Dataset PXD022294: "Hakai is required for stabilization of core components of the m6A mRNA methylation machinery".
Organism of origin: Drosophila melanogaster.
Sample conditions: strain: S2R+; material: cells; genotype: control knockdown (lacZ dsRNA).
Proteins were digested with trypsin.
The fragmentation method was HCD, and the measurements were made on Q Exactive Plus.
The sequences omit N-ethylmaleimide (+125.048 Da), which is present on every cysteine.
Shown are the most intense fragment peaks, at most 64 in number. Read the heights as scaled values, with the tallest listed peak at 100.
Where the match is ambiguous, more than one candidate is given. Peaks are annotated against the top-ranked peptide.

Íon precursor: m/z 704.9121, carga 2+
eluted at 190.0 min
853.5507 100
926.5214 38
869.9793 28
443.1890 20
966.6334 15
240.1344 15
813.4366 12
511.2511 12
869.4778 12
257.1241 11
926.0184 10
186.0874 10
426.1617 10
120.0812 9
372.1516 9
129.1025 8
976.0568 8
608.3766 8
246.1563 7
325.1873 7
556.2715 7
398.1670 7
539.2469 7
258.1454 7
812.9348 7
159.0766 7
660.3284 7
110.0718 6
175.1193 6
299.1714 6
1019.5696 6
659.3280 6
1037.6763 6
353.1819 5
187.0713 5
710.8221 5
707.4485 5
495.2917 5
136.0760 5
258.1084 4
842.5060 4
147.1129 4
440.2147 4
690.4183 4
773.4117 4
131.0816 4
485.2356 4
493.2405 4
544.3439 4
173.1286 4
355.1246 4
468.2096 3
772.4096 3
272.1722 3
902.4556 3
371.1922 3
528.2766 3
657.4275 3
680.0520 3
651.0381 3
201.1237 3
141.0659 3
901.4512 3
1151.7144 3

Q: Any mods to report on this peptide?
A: Negative.

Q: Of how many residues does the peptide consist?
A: 14 residues long.

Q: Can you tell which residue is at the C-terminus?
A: That is lysine (K).

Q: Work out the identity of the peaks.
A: 147.1129 is y1 +K | 544.3439 is y5 | 657.4275 is y6 +L | 853.5507 is y8 +PV | 966.6334 is y9 +L | 1037.6763 is y10 +A | 1151.7144 is y11 +N | 187.0713 is b2 +AD | 258.1084 is b3 +A | 372.1516 is b4 +N | 443.1890 is b5 +A | 556.2715 is b6 +L | 129.1025 is y1-H2O | 355.1246 is b4-NH3 | 426.1617 is b5-NH3 | 539.2469 is b6-NH3 | 159.0766 is a2 | 528.2766 is a6 | 257.1241 is internal ANA | 299.1714 is internal NAL | 495.2917 is internal PVLNA | 608.3766 is internal PVLNAL

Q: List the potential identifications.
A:
1. ADANALPVLNALVK (confidence 99%)

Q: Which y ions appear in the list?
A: y1, y5, y6, y8, y9, y10 and y11.